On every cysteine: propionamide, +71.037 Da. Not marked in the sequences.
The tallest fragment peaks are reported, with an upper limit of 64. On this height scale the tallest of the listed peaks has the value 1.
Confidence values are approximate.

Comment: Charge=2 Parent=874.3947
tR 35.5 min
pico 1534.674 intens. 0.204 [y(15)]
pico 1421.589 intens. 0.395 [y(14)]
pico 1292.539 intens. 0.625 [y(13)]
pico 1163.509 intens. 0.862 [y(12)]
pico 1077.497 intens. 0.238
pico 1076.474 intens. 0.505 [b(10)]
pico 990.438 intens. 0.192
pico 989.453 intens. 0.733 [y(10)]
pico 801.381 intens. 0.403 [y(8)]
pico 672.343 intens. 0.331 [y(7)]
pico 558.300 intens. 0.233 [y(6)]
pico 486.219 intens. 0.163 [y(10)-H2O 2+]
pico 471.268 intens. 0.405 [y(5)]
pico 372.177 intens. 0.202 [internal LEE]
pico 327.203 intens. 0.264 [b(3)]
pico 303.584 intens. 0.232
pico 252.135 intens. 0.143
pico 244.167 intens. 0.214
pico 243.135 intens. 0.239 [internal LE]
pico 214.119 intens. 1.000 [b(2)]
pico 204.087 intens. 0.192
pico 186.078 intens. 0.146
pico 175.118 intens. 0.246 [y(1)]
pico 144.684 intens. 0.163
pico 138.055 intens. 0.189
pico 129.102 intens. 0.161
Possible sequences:
* VNLEESSGMENSPAGAR, 0.99
Modified residues: none | Monoisotopic mass: 1746.7843 Da | Bond coverage: 10 of 16 | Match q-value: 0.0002 | Protein match: Sec1 family domain-containing protein 1 (SCFD1, A0AAA9RXC4) | Organism: Bos taurus | Precursor neutral mass: 1746.775 Da

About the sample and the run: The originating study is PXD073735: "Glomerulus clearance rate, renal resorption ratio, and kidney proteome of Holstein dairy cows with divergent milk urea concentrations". Organism of origin: Bos taurus. Kidney cortex and medulla powder was lysed, separated by SDS-PAGE, and each lane cut into 10 slices for in-gel trypsin digestion. Peptides were run on EASY-nLC 1200 C18 nanoLC with a Q Exactive HF Orbitrap; slice data merged per animal. Experimental condition: strain: German Holstein; material: kidney cortex and medulla; medium: total mixed ration, 15% crude protein. Protease: trypsin. The mass spectrometer was Q Exactive HF.